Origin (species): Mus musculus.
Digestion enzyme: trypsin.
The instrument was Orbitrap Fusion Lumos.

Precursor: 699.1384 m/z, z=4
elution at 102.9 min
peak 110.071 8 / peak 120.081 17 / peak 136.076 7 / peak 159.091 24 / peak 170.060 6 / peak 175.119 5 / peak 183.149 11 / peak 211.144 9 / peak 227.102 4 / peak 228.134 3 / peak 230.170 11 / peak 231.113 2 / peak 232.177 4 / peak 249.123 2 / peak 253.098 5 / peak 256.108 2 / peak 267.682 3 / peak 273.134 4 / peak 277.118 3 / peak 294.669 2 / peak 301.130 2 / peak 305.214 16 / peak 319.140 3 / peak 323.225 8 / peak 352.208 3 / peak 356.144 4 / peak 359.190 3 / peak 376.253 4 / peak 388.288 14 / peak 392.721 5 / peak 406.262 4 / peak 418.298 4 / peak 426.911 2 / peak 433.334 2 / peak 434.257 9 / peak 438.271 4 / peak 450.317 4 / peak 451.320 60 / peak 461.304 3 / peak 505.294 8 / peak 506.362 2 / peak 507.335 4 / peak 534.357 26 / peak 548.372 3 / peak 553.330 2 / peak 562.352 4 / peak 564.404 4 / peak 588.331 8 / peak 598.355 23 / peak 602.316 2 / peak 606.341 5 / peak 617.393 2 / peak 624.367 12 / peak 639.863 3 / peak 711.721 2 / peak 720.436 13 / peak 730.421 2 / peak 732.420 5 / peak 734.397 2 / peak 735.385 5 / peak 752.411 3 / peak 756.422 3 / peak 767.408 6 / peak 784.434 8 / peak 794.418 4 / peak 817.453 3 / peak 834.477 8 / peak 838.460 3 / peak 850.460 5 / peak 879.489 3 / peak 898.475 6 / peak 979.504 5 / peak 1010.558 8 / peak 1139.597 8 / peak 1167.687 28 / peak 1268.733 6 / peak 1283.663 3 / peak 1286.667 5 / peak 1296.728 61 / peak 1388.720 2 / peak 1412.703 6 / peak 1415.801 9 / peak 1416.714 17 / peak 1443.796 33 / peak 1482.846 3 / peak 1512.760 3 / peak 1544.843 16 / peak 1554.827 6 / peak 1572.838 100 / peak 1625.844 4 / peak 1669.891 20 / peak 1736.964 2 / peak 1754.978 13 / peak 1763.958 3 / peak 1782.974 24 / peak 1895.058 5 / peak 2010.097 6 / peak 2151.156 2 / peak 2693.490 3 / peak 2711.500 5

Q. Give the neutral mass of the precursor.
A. (m/z − 1.00728) × 4 = 2792.524 Da.

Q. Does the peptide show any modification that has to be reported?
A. Yes. On the peptide: a TMTpro tag on the N-terminus, a TMTpro tag on K5, oxidation on M14 and a TMTpro tag on K15.

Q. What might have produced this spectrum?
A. {"(tmtpro)-EATEK(tmtpro)EFEPLLNWM(ox)K(tmtpro)": "99%"}

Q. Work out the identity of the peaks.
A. 451.32 y1, 598.36 y2, 784.43 y3, 392.72 y3++, 898.48 y4, 434.26 b1, 505.29 b2, 606.34 b3, 735.39 b4, 1167.69 b5, 1296.73 b6, 1443.80 b7, 1572.84 b8, 1669.89 b9, 1782.97 b10, 2010.10 b12, 534.36 y2-CH4SO, 720.44 y3-CH4SO, 767.41 y3-NH3, 834.48 y4-CH4SO, 588.33 b3-H2O, 639.86 b6-H2O++, 1554.83 b8-H2O, 406.26 a1, 1268.73 a6, 1415.80 a7, 1544.84 a8, 1754.98 a10, 183.15 int. PL-CO, 211.14 int. PL, 227.10 int. EP, 228.13 int. LN, 249.12 int. EF-CO, 273.13 int. NW-CO, 277.12 int. EF, 301.13 int. NW, 438.27 int. PLLN, 562.35 int. EK(tmtpro), 838.46 int. EK(tmtpro)EF, 120.08 imm. F, 159.09 imm. W, 305.21 cleaved tag

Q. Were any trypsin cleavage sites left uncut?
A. Missed after K5; count 1.